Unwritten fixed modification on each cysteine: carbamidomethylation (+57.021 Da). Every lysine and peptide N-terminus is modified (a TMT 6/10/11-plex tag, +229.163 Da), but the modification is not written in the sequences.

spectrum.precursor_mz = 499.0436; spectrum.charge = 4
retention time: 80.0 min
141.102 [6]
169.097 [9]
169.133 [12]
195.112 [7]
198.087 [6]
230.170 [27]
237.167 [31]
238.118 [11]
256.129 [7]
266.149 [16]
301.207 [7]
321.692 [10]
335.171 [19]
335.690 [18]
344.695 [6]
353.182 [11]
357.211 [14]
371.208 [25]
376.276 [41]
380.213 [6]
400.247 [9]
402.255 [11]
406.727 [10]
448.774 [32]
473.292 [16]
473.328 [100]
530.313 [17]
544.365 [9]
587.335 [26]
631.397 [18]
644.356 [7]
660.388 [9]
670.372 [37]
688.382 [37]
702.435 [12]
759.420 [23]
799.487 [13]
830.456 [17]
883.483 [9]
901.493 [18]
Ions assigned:
- y1 +K, 376.276
- y2 +P, 473.328
- y2++, 237.167
- y3 +A, 544.365
- y4 +S, 631.397
- y5 +A, 702.435
- y6 +P, 799.487
- y6++, 400.247
- y7++ +P, 448.774
- b1 +A, 301.207
- b2 +T, 402.255
- b3 +A, 473.292
- b4 +G, 530.313
- b5 +G, 587.335
- b6 +T, 688.382
- b7 +A, 759.420
- b8 +A, 830.456
- b9 +A, 901.493
- b6-H2O, 670.372
- b9-H2O, 883.483
- a6, 660.388
- internal AP-CO, 141.102
- internal AP, 169.097
- internal PP, 195.112
- internal PAS-H2O, 238.118
- internal PAS, 256.129
- internal PPA, 266.149
- internal PPAS, 353.182
- intact tag, 230.170
Rank 1: ATAGGTAAAPVPPASAPK
Match confidence: 99%
Modifications: only the fixed ones
Elemental formula: C83[13C]8H151N21[15N]2O26
Error: +2.2 ppm
Source protein: Large ribosomal subunit protein eL29 (RPL29, Q95281)
Residues: 133-150

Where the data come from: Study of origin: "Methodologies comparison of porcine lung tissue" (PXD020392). This one is from Sus scrofa domesticus. The sample: material: lung tissue; tmt mix: control and hydrogen sulfide inhalation lung samples; fraction: fraction 4. Enzyme: trypsin. Fragmentation was carried out by HCD, with Orbitrap Fusion Lumos as the instrument.